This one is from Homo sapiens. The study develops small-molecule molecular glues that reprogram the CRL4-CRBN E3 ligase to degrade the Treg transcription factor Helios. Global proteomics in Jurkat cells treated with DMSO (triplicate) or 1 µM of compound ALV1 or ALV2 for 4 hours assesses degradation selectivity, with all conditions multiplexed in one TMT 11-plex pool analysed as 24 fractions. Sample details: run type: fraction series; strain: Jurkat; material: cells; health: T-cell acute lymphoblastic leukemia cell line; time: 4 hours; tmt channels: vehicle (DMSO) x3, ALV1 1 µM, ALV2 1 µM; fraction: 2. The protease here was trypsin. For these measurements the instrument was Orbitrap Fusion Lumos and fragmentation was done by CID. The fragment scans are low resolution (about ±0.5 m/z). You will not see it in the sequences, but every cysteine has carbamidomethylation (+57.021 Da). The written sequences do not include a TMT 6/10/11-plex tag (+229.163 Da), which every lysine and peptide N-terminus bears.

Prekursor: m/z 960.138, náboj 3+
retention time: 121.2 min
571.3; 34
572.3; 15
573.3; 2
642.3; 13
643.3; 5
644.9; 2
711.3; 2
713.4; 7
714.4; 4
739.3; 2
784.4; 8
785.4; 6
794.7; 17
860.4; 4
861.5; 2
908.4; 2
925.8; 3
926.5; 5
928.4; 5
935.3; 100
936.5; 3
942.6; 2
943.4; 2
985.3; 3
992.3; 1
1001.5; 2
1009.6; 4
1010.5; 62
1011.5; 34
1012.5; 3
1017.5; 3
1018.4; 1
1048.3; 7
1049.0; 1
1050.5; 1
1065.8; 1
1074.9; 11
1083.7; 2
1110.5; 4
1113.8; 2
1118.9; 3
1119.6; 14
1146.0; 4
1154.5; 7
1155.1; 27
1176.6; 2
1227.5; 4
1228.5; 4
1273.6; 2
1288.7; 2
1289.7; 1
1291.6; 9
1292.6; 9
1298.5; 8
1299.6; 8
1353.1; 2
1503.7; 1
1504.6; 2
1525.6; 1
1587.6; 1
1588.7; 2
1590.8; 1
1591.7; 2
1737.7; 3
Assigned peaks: 935.3 y18++; 1010.5 b7; 1011.5 b7 isotope; 571.3 y5; 794.7 y15++; 642.3 y6; 1074.9 b18-H2O++ or b18-NH3++; 1291.6 b10; 1292.6 b10 isotope; 784.4 b5; 713.4 y7; 643.3 y6 isotope; 860.4 y8; 714.4 y7 isotope; 1118.9 b19++; 861.5 y8 isotope; 644.9 y12++; 1083.7 b18++; 1288.7 y12; 1504.6 b12 isotope; 1503.7 b12; 1289.7 y12 isotope; 1590.8 b13
Hits:
- NLDPDPEPPSPDSPTETFAAPAEVR: 0.90
Molecular formula: C123[13C]4H193N30[15N]O45
Matched intensity: 66%
Organism: Homo sapiens